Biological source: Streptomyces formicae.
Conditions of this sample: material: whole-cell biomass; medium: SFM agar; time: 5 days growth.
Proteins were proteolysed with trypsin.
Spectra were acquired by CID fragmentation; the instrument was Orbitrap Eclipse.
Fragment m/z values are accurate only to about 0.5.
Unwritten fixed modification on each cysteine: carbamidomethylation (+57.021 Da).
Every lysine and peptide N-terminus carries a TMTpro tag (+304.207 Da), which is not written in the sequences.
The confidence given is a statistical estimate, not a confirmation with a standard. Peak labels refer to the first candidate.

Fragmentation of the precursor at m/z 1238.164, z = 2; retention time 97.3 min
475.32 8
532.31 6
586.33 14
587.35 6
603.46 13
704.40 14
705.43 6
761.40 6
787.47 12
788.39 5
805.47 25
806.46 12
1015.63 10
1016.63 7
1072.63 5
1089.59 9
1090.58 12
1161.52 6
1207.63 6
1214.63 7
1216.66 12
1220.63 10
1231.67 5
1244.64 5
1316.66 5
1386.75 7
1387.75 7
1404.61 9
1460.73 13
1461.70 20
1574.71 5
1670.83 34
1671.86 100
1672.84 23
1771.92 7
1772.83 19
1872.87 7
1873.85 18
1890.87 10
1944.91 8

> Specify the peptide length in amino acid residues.
23 residues in total.

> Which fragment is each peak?
586.33 -> y6+; 1089.59 -> y10+; 1231.67 -> y12+ +AA; 1460.73 -> y15+ +GGD; 1670.83 -> y17+ +PL; 1771.92 -> y18+ +T; 1872.87 -> y19+ +T; 475.32 -> b2+ +GI; 532.31 -> b3+ +G; 603.46 -> b4+ +A; 704.40 -> b5+ +T; 805.47 -> b6+ +T; 1015.63 -> b8+ +PL; 1072.63 -> b9+ +G; 1244.64 -> b11+ +GD; 1386.75 -> b13+ +AA; 1574.71 -> b15+ +ST; 1214.63 -> y12-NH3+; 787.47 -> b6-H2O+; 1216.66 -> a11+; 587.35 -> y6+ 13C; 705.43 -> b5+ 13C; 806.46 -> b6+ 13C; 1016.63 -> b8+ 13C; 1387.75 -> b13+ 13C

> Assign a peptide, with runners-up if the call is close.
GIGATTPLGGDAASTWEGLLAGR (confidence 99%)

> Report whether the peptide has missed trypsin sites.
None.

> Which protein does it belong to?
3-oxoacyl-[acyl-carrier-protein] synthase 2 (KY5_2468, A0A291Q7I7), residues 12 to 34.

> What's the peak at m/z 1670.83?
Ion: y17+. m/z: 1670.83. Corresponds to the last 17 residues (PLGGDAASTWEGLLAGR), charge 1+.

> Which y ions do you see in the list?
y6, y10, y12, y15, y17, y18 and y19.